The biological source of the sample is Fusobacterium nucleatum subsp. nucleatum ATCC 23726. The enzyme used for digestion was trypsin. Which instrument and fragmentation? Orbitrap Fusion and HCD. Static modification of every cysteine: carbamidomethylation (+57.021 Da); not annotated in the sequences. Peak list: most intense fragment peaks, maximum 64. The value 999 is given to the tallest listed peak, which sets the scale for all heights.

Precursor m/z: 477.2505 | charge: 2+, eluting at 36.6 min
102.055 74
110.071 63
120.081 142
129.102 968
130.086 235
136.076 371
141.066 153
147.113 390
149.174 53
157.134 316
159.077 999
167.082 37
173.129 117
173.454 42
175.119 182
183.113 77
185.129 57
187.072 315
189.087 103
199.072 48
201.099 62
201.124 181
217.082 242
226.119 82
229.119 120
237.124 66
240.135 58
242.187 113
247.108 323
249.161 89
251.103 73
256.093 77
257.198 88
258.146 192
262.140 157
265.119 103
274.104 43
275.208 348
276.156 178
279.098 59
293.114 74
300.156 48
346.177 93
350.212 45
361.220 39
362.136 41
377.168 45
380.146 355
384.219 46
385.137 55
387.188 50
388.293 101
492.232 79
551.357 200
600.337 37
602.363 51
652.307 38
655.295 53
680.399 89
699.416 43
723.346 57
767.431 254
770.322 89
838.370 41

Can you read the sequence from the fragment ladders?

Taking the precursor at m/z 477.2505 with its charge of 2+, we get a neutral mass of 952.486 Da.

The y series goes from the C-terminus, and its starting value is water plus a proton (19.018):
y1 147.113: +128.095 = K
y2 275.208: +128.095 = K
y3 388.293: +113.085 = L/I
y4 551.357: +163.064 = Y
y5 680.399: +129.042 = E
y6 767.431: +87.032 = S
How far from the last y ion to MH+? 186.06 = a gap (could be W, or A + D, or E + G, in either order)

With a proton (1.007) as the starting point, the b ladder from the N-terminus reads:
b? 187.072: +186.065 = a gap (could be W, or A + D, or E + G, in either order)
b? 274.104: +87.032 = S

These singly charged ions give only part of the sequence: <gap 186.065>SEYLKK. Mass does not tell L from I, so L stands for either.

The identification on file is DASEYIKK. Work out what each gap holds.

186.065: DA, 186.064 by calculation
Whole peptide: calculated 952.487 Da, measured 952.486.

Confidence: 0.99
Ion assignments: 159.077 -> a(2), 129.102 -> y(1)-H2O, 147.113 -> y(1), 136.076 -> Imm-Y, 380.146 -> int. SEY, 275.208 -> y(2), 187.072 -> b(2), 767.431 -> y(6), 130.086 -> y(1)-NH3, 551.357 -> y(4), 388.293 -> y(3), 680.399 -> y(5), 257.198 -> y(2)-H2O, 256.093 -> b(3)-H2O, 102.055 -> Imm-E, 385.137 -> b(4)-H2O, 384.219 -> y(6)++, 274.104 -> b(3), 362.136 -> int. SEY-H2O